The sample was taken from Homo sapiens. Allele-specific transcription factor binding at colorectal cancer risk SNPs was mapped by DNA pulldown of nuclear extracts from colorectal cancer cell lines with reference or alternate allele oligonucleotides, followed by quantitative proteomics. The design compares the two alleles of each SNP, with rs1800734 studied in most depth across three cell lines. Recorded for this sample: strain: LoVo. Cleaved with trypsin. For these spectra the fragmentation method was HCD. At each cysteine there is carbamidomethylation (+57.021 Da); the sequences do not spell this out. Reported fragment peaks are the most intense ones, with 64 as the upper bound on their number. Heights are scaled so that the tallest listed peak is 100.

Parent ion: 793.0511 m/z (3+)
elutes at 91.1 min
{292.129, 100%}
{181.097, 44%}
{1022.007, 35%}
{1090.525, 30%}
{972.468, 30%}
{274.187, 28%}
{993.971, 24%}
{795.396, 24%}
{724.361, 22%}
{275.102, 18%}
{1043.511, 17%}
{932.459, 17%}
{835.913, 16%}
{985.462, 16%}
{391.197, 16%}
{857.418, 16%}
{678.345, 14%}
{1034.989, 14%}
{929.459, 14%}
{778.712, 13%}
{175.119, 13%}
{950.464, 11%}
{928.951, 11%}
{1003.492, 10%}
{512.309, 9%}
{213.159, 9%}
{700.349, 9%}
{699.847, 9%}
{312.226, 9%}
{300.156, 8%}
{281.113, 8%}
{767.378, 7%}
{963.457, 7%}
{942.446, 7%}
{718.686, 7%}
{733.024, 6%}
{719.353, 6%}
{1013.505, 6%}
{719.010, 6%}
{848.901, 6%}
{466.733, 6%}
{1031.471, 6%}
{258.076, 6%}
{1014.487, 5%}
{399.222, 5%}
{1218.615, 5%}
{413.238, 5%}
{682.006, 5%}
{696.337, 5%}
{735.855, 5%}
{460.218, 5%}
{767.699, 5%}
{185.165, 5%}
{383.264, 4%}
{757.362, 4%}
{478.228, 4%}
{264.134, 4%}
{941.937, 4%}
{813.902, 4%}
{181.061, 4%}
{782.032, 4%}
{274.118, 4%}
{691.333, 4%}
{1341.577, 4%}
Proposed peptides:
#1 YQVSWSLDHK[+43.0058]SAHAGTYEVR: 0.99
Modified residues: carbamylation on K10 | Calculated monoisotopic mass: 2376.1247 Da | Precursor mass error: +2.8 ppm | Bonds covered: 14 of 19 | Protein's organism: Homo sapiens
Fragment assignments: 175.119 (y1) | 264.134 (a2) | 274.118 (b2-H2O) | 274.187 (y2) | 275.102 (b2-NH3) | 292.129 (b2) | 391.197 (b3) | 460.218 (b4-H2O) | 466.733 (y8++) | 478.228 (b4) | 691.333 (y12-NH3++) | 699.847 (y12++) | 700.349 (y12++ M+1) | 724.361 (y6) | 757.362 (y13++) | 795.396 (y7) | 813.902 (y14++) | 848.901 (y15-NH3++) | 857.418 (y15++) | 932.459 (y8) | 941.937 (y16-NH3++) | 942.446 (y16-NH3++ M+1) | 950.464 (y16++) | 985.462 (y17-NH3++) | 993.971 (y17++) | 1003.492 (y9) | 1034.989 (y18-NH3++) | 1043.511 (y18++) | 1090.525 (y10)